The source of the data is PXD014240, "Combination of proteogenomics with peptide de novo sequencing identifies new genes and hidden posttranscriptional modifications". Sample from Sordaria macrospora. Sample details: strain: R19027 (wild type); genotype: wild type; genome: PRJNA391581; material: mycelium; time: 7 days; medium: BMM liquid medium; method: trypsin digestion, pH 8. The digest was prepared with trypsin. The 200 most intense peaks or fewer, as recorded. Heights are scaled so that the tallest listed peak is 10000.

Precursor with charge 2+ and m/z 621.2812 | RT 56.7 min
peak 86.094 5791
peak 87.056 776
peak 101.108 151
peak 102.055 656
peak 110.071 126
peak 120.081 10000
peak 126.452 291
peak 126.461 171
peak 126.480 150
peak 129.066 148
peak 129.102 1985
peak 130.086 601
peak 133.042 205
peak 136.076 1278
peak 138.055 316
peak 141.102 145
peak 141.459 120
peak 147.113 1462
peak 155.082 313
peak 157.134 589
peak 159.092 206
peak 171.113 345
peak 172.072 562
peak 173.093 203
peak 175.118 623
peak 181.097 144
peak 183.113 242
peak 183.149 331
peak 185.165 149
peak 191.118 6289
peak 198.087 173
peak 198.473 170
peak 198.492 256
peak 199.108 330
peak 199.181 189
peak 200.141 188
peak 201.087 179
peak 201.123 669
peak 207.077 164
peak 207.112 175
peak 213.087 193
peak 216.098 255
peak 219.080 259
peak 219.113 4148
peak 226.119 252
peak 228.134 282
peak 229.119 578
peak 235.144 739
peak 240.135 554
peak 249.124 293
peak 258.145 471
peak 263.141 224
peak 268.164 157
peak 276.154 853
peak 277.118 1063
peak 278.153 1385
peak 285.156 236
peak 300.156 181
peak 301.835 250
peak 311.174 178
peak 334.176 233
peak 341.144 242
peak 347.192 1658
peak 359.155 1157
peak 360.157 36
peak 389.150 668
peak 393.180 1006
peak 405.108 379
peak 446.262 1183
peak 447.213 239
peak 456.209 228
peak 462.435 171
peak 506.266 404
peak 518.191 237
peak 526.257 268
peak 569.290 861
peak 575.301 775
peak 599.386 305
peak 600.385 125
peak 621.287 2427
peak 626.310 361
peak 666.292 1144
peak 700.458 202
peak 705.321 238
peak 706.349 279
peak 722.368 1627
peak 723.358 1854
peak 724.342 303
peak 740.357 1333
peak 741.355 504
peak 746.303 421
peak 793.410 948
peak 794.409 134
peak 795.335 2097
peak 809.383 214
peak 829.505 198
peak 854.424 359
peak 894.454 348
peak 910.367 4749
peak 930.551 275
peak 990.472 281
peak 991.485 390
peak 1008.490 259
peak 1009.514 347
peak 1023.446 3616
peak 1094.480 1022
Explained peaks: y1 +K at 147.11, y2 +M at 278.15, y3 +D at 393.18, y4 +L at 506.27, y5 +C[Carbamidomethyl] at 666.29, y6 +E at 795.34, y7 +D at 910.37, y8 +L at 1023.45, y9 +A at 1094.48, b2 +FA at 219.11, y1-H2O at 129.10, y1-NH3 at 130.09, a2 at 191.12, LD-CO internal at 201.12, LD internal at 229.12, ALD internal at 300.16, LDM internal at 360.16, C[Carbamidomethyl]LD internal at 389.15, DEC[Carbamidomethyl] internal at 405.11, LDEC[Carbamidomethyl] internal at 518.19, L/I immonium at 86.09, K immonium at 101.11, E immonium at 102.06, F immonium at 120.08, C(cam) immonium at 133.04
Match: FALDEC[Carbamidomethyl]LDMK (confidence 99%)
Precursor mass error: +0.8 ppm
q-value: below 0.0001
Protein: Adenosine deaminase domain-containing protein (SMACR_07113, A0A8S8ZWW9)
Position in protein: 512-521
Residues whose order the peaks leave open: none